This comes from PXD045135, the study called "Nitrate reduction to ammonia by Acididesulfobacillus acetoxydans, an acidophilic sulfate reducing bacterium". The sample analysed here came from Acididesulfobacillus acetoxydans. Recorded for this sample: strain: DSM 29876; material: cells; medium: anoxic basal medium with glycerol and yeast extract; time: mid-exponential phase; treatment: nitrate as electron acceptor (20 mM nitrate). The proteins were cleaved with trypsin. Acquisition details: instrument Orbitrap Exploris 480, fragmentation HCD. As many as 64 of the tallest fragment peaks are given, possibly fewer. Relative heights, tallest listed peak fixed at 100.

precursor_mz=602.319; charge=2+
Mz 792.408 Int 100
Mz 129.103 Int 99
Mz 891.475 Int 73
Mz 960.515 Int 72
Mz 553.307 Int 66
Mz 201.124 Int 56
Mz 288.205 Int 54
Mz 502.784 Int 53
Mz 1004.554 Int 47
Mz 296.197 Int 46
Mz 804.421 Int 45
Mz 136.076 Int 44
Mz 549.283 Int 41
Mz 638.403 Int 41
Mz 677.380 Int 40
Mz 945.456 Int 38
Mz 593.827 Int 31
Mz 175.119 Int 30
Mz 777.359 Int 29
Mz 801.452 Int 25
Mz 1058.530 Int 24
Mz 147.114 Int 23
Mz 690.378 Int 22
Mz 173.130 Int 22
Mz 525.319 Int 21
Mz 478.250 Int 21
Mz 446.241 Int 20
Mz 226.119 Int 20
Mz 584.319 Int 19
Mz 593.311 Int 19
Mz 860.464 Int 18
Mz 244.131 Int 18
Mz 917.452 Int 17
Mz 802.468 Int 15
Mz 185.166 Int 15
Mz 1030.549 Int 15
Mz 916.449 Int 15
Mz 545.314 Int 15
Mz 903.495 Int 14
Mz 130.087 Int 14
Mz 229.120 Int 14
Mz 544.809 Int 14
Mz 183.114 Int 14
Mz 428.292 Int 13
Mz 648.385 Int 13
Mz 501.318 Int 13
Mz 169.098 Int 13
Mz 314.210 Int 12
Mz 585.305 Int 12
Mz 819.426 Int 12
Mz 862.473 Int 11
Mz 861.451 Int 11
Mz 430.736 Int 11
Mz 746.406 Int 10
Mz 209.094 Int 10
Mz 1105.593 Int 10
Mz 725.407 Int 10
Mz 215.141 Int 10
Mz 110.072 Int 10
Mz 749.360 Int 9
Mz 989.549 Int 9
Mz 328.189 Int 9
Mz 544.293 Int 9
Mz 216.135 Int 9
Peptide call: DKGVNSISDLR
Match probability: 0.90
Share of listed intensity explained: 22%
Source protein: NLPA lipoprotein (DEACI_1400, A0A8S0XW15)
Residues: 125-135
Order not fixed by the main ion series: S6-D9
Fragment annotation: y9 (960.515); y2 (288.205); y7 (804.421); y1 (175.119); y6 (690.378); b2-H2O (226.119); precursor-H2O²⁺ (593.311); b2 (244.131); b9 M+1 (917.452); b9 (916.449); y10²⁺ M+1 (545.314); y8 (903.495); y10²⁺ (544.809); a2 (216.135)
Looks chimeric with: VTLVDKAAMTR, charge 2, m/z 602.84; its peaks: b2 (201.124); b3 (314.210); y4 (478.250); y5 (549.283); y6 (677.380); y7 (792.408); y8 (891.475); y9 (1004.554)